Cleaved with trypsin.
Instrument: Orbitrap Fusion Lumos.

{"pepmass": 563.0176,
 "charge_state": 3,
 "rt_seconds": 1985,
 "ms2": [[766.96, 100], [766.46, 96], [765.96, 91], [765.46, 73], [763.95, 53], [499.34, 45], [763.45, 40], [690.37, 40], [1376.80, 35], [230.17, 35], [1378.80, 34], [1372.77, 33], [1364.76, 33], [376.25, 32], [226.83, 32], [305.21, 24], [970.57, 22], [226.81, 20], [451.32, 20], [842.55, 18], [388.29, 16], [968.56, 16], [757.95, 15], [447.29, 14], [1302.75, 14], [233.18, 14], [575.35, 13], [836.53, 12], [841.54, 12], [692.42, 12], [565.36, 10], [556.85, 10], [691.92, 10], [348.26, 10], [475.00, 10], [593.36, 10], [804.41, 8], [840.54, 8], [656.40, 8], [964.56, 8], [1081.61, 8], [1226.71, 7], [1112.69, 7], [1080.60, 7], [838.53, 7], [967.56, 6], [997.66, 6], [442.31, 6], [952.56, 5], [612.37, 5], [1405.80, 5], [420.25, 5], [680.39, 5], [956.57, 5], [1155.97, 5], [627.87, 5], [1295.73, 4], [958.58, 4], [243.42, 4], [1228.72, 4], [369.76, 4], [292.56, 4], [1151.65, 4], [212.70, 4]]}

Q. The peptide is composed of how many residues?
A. Length: 7 residues.

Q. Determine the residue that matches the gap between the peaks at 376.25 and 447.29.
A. The distance between the peaks is 71.04, which fits the residue mass of alanine (A), 71.04.

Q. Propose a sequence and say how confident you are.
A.
#1 (tmtpro)-AAQN(deam)NK(tmtpro)K(tmtpro) (confidence 99%)

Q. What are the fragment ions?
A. 305.21 [intact tag], 348.26 [a(1)], 376.25 [b(1)], 442.31 [y(2)^2], 447.29 [b(2)], 451.32 [y(1)], 499.34 [y(3)^2], 556.85 [y(4)^2], 575.35 [b(3)], 612.37 [y(5)-17^2], 656.40 [y(6)^2], 690.37 [b(4)], 804.41 [b(5)], 997.66 [y(3)], 1112.69 [y(4)]

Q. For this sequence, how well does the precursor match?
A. Compared with the calculated m/z (563.0155), the error amounts to +3.8 ppm.

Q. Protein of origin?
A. Uncharacterized protein (Bd3460, Q6MHS9), residues 138 to 144.